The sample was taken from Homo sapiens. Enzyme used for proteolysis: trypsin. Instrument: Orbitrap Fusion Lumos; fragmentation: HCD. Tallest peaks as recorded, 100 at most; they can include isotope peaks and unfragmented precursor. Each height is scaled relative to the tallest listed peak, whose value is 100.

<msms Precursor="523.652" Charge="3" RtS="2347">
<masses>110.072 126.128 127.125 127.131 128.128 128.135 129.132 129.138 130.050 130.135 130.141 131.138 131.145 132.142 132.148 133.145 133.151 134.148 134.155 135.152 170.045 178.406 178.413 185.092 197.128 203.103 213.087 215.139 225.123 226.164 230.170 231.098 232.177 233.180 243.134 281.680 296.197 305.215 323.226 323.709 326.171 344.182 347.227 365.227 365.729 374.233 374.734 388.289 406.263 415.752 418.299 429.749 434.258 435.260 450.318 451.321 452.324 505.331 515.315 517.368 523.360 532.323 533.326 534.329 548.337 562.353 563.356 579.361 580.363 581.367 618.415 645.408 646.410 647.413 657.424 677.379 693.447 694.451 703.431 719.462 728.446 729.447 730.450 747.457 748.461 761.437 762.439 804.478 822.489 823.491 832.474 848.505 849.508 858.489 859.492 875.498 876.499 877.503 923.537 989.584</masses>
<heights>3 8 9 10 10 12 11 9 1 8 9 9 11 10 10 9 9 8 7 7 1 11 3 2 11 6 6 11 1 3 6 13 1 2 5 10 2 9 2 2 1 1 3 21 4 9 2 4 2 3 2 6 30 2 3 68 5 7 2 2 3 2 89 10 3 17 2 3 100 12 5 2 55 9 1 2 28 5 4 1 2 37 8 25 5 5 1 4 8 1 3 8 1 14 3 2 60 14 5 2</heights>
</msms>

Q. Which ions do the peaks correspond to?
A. [(126.13, "reporter ion"), (127.13, "reporter ion"), (127.13, "reporter ion"), (128.13, "reporter ion"), (128.14, "reporter ion"), (129.13, "reporter ion"), (129.14, "reporter ion"), (130.14, "reporter ion"), (130.14, "reporter ion"), (131.14, "reporter ion"), (131.15, "reporter ion"), (132.14, "reporter ion"), (132.15, "reporter ion"), (133.15, "reporter ion"), (133.15, "reporter ion"), (134.15, "reporter ion"), (134.16, "reporter ion"), (135.15, "reporter ion"), (197.13, "IT-H2O internal"), (203.10, "TE-CO internal"), (213.09, "TE-H2O internal"), (215.14, "IT internal"), (225.12, "EI-H2O internal"), (226.16, "y1++"), (231.10, "TE internal"), (243.13, "EI internal"), (281.68, "y2-H2O++"), (305.22, "whole tag"), (326.17, "ITE-H2O internal"), (344.18, "ITE internal"), (347.23, "y3++"), (406.26, "a1"), (434.26, "b1"), (435.26, "b1 M+1"), (451.32, "y1"), (452.32, "y1 M+1"), (505.33, "a2"), (515.32, "b2-H2O"), (533.33, "b2"), (534.33, "b2 M+1"), (562.35, "y2-H2O"), (563.36, "y2-H2O M+1"), (580.36, "y2"), (581.37, "y2 M+1"), (618.42, "a3"), (646.41, "b3"), (647.41, "b3 M+1"), (693.45, "y3"), (694.45, "y3 M+1"), (719.46, "a4"), (729.45, "b4-H2O"), (730.45, "b4-H2O M+1"), (747.46, "b4"), (748.46, "b4 M+1"), (804.48, "y4-H2O"), (822.49, "y4"), (823.49, "y4 M+1"), (848.51, "a5"), (849.51, "a5 M+1"), (858.49, "b5-H2O"), (859.49, "b5-H2O M+1"), (876.50, "b5"), (877.50, "b5 M+1"), (923.54, "y5"), (989.58, "b6")]

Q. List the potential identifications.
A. (tmtpro)-EVITEIEK(tmtpro) (90%) or (tmtpro)-EVLTELEK(tmtpro) (10%)
The I/L forms fit the peaks equally well.

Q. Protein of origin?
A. Telomere-associated protein RIF1 (RIF1, Q5UIP0), residues 44 to 51 (other genes whose proteins hold it: 1).

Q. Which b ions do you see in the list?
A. b1, b2, b3, b4, b5 and b6.

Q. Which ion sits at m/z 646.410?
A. It is b3 at m/z 646.410: the first 3 residues (EVI), charge 1+.